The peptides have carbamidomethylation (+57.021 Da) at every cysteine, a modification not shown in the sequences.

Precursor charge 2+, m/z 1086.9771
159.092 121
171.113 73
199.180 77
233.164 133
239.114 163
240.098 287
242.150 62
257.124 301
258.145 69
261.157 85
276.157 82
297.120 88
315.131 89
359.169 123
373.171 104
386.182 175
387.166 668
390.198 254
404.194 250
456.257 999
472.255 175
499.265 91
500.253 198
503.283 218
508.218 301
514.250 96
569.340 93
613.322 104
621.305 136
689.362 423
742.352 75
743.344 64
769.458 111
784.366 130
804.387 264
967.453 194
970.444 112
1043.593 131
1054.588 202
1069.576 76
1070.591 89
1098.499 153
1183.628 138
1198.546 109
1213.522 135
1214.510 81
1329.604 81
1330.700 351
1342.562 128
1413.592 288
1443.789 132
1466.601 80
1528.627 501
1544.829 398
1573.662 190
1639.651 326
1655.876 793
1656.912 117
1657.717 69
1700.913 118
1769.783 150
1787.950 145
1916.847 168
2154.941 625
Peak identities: 276.157 = y_2 | 390.198 = y_3 | 503.283 = y_4 | 689.362 = y_5 | 804.387 = y_6 | 967.453 = y_7 | 1098.499 = y_8 | 1213.522 = y_9 | 1342.562 = y_10 | 1413.592 = y_11 | 1528.627 = y_12 | 1769.783 = y_14 | 1916.847 = y_15 | 257.124 = b_2 | 404.194 = b_3 | 258.145 = y_2-H2O | 373.171 = y_3-NH3 | 1639.651 = y_13-NH3 | 239.114 = b_2-H2O | 240.098 = b_2-NH3 | 386.182 = b_3-H2O | 387.166 = b_3-NH3 | 499.265 = b_4-H2O | 500.253 = b_4-NH3 | 742.352 = b_6-H2O | 743.344 = b_6-NH3 | 1466.601 = b_12-H2O | 242.150 = int(IQ) | 315.131 = int(QDA) | 159.092 = imm W
Proposed peptide: QQFIQDAEDMYDWLNEK
Reliability: 99%
Molecular formula: C96H137N23O33S | Theoretical neutral mass: 2171.9470 Da | Bonds covered: 13 of 16 | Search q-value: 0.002 | Protein: Spectrin beta chain (NEMVEDRAFT_v1g165235, A7S1C0) | Protein positions: 1258-1274 | Organism: Nematostella vectensis | Precursor neutral mass: 2171.940 Da | Order not fixed by the main ion series: I4-Q5, E16-K17

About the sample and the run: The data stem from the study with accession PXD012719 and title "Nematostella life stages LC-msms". The sample derives from Nematostella vectensis. Cleavage enzyme: trypsin. MS/MS acquired on Q Exactive. The software merged each recognised isotope cluster into one peak at charge 1.